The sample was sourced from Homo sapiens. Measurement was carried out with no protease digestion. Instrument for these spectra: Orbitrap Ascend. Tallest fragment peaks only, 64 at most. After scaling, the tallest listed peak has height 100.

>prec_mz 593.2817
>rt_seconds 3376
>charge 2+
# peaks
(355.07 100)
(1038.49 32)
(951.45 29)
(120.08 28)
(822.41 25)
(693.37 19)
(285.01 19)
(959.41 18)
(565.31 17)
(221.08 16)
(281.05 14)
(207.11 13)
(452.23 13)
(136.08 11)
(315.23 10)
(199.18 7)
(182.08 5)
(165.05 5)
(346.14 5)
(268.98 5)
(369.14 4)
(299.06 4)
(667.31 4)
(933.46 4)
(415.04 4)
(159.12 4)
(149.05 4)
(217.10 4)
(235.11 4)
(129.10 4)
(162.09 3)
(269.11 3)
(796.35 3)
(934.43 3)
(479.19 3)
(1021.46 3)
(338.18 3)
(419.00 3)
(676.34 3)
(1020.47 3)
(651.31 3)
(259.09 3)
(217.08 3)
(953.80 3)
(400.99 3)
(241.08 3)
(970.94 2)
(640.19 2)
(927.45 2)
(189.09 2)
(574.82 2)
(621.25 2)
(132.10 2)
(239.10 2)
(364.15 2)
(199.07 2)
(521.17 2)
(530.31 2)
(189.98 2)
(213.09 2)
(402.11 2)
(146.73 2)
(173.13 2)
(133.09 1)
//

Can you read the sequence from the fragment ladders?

The precursor ion at m/z 593.2817 carries charge 2+, so its neutral mass is 1184.549 Da.

y series | from C-terminus | start H2O + H+ (19.018):
y1 182.08: +163.06 = Y
y2 338.18: +156.10 = R
y3 452.23: +114.05 = N
y4 565.31: +113.08 = L/I
y5 693.37: +128.06 = Q
y6 822.41: +129.04 = E
y7 951.45: +129.04 = E
y8 1038.49: +87.04 = S
Step from the last y ion to MH+: 147.07 = F

b-ion series, N-terminus onward, starting at 1.007 (a proton):
b2 235.11: +234.10 = a gap that fits A + Y, or F + S, or H + P (order open)
b3 364.15: +129.04 = E
b5 621.25: +257.10 = a gap that fits A + W, or E + Q (order open)

Peptide matched to the spectrum: FSEEQLNRY, computed mass 1184.546 Da. Note that the steps do not separate L from I.

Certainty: secure
Fragment matches: y_8 = 1038.49; y_7 = 951.45; imm F = 120.08; y_6 = 822.41; y_5 = 693.37; y_4 = 565.31; a_2 = 207.11; y_3 = 452.23; imm Y = 136.08; y_1 = 182.08; b_3-H2O = 346.14; b_2-H2O = 217.10; b_2 = 235.11; y_7-NH3 = 934.43; y_8-NH3 = 1021.46; y_2 = 338.18; y_5-NH3 = 676.34; y_8-H2O = 1020.47; EE internal = 259.09; SE internal = 217.08; EE-H2O internal = 241.08; SE-CO internal = 189.09; b_5 = 621.25; b_3 = 364.15; SE-H2O internal = 199.07